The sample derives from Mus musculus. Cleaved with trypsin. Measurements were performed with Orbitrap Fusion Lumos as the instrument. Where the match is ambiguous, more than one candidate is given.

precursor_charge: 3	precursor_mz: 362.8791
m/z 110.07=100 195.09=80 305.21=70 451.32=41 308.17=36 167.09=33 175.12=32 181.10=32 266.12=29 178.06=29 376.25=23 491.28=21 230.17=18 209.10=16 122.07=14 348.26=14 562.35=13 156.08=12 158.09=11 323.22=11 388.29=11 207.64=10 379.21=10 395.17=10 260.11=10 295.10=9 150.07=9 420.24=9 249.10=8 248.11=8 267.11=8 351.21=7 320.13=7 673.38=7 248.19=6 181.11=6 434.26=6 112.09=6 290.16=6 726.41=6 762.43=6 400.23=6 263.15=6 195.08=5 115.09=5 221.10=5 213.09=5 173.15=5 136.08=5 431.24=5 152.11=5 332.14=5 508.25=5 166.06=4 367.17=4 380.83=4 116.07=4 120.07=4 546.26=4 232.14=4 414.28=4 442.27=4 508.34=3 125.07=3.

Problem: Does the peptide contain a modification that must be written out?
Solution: Yes (a TMTpro tag on K7).

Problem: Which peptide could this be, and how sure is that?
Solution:
1. LGHAEQK[TMTpro]	strong, 95%

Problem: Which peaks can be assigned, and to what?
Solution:
451.32: y1
308.17: b3
379.21: b4
508.25: b5
562.35: y2-NH3
762.43: y4-NH3
290.16: b3-H2O
351.21: a4
266.12: internal GHA
395.17: internal GHAE
110.07: immonium H
305.21: tag ion

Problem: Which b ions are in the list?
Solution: b3, b4 and b5.

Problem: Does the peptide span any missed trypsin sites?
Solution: None present.

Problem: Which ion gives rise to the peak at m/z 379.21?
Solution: m/z 379.21: b4, the first 4 residues (LGHA), charge 1+.